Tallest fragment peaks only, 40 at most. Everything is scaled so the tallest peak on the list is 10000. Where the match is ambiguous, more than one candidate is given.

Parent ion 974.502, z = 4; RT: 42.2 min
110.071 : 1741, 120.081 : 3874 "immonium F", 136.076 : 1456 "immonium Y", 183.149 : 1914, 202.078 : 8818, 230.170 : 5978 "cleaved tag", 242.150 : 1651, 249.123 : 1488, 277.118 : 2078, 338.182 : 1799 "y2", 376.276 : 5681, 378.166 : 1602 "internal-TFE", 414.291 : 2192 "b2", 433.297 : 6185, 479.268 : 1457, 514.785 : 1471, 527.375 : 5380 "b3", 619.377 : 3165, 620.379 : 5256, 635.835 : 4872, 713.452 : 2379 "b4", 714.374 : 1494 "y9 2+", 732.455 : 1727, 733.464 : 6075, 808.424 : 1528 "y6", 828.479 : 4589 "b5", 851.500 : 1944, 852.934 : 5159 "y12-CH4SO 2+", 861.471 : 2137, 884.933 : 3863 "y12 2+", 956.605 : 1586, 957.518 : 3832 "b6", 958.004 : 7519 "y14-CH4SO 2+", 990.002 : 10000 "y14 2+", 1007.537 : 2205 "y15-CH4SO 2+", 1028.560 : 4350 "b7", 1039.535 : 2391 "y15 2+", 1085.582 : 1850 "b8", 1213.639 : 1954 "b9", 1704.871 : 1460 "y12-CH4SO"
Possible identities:
1) (tmt)-AIIWDEAGQGATFEVVPIPEDM(ox)K(tmt)DEVLEYR - fairly confident, 90%
Molecular formula: C170[13C]8H274N38[15N]2O55S
Matched intensity: 56%
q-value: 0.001
Protein: Elongation factor G (fusA, A0A1Z3W7D5)
Observed mass: 3893.979 Da
Residues the ladder does not order: A1-I2, G10-V15, P17-I18, P19-D21, M22-D24, E25-E28, Y29-R30

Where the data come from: Sampled organism(s): Chryseobacterium sp. P567. The sample: strain: WX1; material: cells; time: 24 h; medium: doxycycline degradation medium. Enzymatic digestion was performed using trypsin. Fragmentation: HCD; instrument: Orbitrap Exploris 480.